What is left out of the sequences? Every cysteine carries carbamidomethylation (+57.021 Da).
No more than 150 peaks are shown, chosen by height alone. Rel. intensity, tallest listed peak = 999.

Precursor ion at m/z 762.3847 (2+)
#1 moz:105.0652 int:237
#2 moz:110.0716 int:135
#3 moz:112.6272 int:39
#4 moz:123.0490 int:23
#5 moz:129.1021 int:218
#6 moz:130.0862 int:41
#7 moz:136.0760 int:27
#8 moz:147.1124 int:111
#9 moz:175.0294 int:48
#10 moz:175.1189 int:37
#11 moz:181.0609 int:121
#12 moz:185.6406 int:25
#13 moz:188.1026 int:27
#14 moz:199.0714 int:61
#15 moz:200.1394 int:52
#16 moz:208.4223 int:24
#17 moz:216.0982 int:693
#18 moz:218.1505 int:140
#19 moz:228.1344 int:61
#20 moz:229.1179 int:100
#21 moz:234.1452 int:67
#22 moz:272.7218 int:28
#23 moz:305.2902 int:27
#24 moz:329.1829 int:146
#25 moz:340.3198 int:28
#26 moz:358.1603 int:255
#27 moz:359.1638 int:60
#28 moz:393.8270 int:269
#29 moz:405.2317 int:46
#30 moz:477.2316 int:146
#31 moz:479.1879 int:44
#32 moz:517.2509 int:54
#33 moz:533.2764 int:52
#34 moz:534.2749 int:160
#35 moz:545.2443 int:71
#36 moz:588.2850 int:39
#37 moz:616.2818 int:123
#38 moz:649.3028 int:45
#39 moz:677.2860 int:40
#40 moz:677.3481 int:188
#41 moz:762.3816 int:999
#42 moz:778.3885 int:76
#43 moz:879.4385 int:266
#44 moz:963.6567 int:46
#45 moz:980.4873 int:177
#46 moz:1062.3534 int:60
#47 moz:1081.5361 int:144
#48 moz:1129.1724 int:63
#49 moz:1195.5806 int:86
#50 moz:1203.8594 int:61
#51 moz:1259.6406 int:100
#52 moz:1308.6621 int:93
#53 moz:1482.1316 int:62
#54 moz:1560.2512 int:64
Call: SQLNTTTTSLNESK
Match confidence: 0.99
Modifications: none
Elemental formula: C61H106N18O27
Explained intensity: 57%
Bonds covered: 10 of 13
Source protein: Pre-mRNA-splicing factor RBM22 (A0A3Q0KDH1)
Organism: Schistosoma mansoni
Precursor neutral mass: 1522.755 Da
Ions assigned: 147.1124 is y1; 234.1452 is y2; 477.2316 is y4; 677.3481 is y6; 778.3885 is y7; 879.4385 is y8; 980.4873 is y9; 1081.5361 is y10; 1195.5806 is y11; 1308.6621 is y12; 216.0982 is b2; 329.1829 is b3; 129.1021 is y1-H2O; 130.0862 is y1-NH3; 199.0714 is b2-NH3; 188.1026 is a2; 762.3816 is prec^2+; 200.1394 is int(LN-CO); 228.1344 is int(LN)

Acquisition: Organism of origin: Schistosoma mansoni. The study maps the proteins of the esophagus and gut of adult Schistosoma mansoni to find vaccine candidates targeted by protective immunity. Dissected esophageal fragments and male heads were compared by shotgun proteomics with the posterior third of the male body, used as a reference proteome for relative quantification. Conditions of this sample: material: esophageal fragment; time: adult, 45 days after mouse infection. Cleavage enzyme: trypsin.